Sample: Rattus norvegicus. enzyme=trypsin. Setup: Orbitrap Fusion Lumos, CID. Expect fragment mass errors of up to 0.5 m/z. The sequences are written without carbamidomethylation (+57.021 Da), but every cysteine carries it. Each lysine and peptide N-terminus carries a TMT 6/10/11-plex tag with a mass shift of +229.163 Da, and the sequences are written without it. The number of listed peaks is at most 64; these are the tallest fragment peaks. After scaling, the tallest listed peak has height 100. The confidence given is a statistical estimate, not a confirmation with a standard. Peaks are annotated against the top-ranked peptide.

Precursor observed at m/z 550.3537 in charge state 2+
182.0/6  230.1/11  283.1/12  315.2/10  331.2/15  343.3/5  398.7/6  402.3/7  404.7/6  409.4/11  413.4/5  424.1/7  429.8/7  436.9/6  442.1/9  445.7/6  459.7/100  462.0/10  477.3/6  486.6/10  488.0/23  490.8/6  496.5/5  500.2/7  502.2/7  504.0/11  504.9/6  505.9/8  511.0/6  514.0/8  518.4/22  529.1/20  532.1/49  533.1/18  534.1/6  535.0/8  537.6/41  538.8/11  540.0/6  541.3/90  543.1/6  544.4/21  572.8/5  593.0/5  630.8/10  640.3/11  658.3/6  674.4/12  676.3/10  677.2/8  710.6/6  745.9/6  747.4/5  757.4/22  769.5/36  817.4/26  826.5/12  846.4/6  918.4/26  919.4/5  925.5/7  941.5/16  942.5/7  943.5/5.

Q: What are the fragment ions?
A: 315.2 is a1, 331.2 is y3, 343.3 is b1, 442.1 is y4-H2O or b2, 640.3 is b4 or y6-H2O, 658.3 is y6, 757.4 is y7, 769.5 is b5, 826.5 is b6, 925.5 is b7

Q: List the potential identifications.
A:
1. IVVVEGVR: 0.99

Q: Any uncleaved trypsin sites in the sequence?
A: Missed cleavages: none.

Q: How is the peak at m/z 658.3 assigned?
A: Ion: y6. m/z: 658.3. Corresponds to the last 6 residues (VVEGVR), charge 1+.

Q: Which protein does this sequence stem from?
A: Trifunctional enzyme subunit beta, mitochondrial (Hadhb, Q60587), residues 55 to 62.